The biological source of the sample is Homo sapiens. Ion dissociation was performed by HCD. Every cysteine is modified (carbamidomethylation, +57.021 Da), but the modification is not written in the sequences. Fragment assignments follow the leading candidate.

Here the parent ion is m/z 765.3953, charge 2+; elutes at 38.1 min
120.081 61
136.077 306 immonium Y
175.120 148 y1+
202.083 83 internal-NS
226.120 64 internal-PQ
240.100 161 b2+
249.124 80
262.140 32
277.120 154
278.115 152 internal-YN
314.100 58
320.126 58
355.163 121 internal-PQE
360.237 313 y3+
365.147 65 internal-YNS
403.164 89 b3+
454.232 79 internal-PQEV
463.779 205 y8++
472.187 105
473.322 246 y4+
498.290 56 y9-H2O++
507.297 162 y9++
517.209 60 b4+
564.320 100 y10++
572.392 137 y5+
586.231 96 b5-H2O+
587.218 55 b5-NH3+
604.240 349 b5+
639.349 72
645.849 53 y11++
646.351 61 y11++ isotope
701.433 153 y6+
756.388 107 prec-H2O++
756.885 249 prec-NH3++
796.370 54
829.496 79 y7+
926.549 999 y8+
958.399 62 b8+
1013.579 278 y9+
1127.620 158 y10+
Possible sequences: {"(pyro)-QQYNSPQEVIGKR": "99%"}
Mods: cyclisation to pyroglutamate on the N-terminus
Monoisotopic mass: 1528.7634 Da
Precursor mass error: +8.3 ppm
Explained intensity: 89%
From protein: Uridine 5'-monophosphate synthase (UMPS, P11172)
Precursor neutral mass: 1528.776 Da
Order taken from the database: Q1-Q2, G11-K12